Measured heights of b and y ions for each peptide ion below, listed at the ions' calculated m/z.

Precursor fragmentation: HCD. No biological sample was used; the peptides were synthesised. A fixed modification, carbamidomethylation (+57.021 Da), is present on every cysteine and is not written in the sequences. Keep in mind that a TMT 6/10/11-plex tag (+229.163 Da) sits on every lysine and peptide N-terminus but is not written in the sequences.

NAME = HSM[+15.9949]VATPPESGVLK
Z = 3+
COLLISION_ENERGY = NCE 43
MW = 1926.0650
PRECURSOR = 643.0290
(184.118, 40) (b1^2+)
(227.634, 190) (b2^2+)
(301.152, 770) (b3^2+)
(350.686, 330) (b4^2+)
(367.229, 460) (b1)
(376.276, 910) (y1)
(386.205, 60) (b5^2+)
(436.729, 10) (b6^2+)
(454.261, 430) (b2)
(479.792, 140) (y7^2+)
(485.255, 10) (b7^2+)
(489.360, 1000) (y2)
(528.319, 280) (y8^2+)
(588.428, 120) (y3)
(601.297, 370) (b3)
(645.450, 270) (y4)
(700.365, 180) (b4)
(732.482, 500) (y5)
(771.402, 190) (b5)
(861.524, 180) (y6)
(872.450, 90) (b6)
(958.577, 250) (y7)
(1055.630, 70) (y8)

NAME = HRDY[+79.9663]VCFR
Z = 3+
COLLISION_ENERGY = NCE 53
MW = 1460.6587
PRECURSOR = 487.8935
(175.119, 900) (y1)
(184.118, 170) (b1^2+)
(262.169, 70) (b2^2+)
(319.682, 1000) (b3^2+)
(322.187, 270) (y2)
(367.229, 300) (b1)
(441.197, 220) (b4^2+)
(482.218, 340) (y3)
(581.286, 150) (y4)
(638.357, 40) (b3)
(824.316, 70) (y5)
(939.343, 40) (y6)

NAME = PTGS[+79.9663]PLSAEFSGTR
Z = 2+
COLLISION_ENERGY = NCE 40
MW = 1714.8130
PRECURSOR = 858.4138
(175.119, 950) (y1)
(276.167, 120) (y2)
(333.188, 170) (y3)
(420.220, 260) (y4)
(428.271, 440) (b2)
(485.292, 450) (b3)
(567.289, 730) (y5)
(696.331, 110) (y6)
(767.368, 220) (y7)
(854.400, 240) (y8)
(967.484, 80) (y9)
(1064.537, 1000) (y10)

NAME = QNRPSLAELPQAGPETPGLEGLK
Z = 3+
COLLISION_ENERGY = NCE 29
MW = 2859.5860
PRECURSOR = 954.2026
(376.276, 400) (y1)
(471.795, 250) (y7^2+)
(489.360, 50) (y2)
(522.319, 50) (y8^2+)
(546.381, 350) (y3)
(563.314, 350) (b8^2+)
(619.856, 300) (b9^2+)
(635.366, 50) (y10^2+)
(668.383, 150) (b10^2+)
(675.424, 250) (y4)
(732.412, 400) (b11^2+)
(767.931, 300) (b12^2+)
(796.441, 300) (b13^2+)
(811.951, 150) (y14^2+)
(812.458, 100) (b5)
(845.529, 150) (y6)
(909.489, 250) (b15^2+)
(942.582, 1000) (y7)
(960.013, 250) (b16^2+)
(1043.630, 150) (y8)
(1125.621, 300) (b8)
(1238.705, 400) (b9)
(1269.725, 200) (y10)
(1326.747, 200) (y11)
(1397.784, 100) (y12)
(1463.817, 100) (b11)
(1534.854, 100) (b12)
(1591.875, 150) (b13)
(1622.895, 50) (y14)

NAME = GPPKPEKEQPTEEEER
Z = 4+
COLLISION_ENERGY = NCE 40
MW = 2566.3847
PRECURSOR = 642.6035
(175.119, 1000) (y1)
(287.192, 340) (b1)
(304.162, 440) (y2)
(384.244, 50) (b2)
(419.781, 460) (b4^2+)
(433.204, 180) (y3)
(445.199, 30) (y7^2+)
(474.641, 70) (b7^3+)
(517.655, 280) (b8^3+)
(532.829, 140) (b6^2+)
(560.341, 450) (b9^3+)
(562.247, 200) (y4)
(592.692, 40) (b10^3+)
(626.375, 130) (b11^3+)
(669.389, 250) (b12^3+)
(691.289, 110) (y5)
(712.403, 360) (b13^3+)
(728.723, 80) (y14^3+)
(752.378, 120) (y10^2+)
(755.417, 300) (b14^3+)
(761.074, 220) (y15^3+)
(775.979, 60) (b8^2+)
(792.337, 100) (y6)
(798.432, 400) (b15^3+)
(816.899, 20) (y11^2+)
(838.555, 60) (b4)
(840.008, 90) (b9^2+)
(865.426, 340) (y12^2+)
(889.390, 560) (y7)
(1017.448, 120) (y8)
(1092.581, 120) (y14^2+)
(1146.491, 90) (y9)
(1729.844, 30) (y12)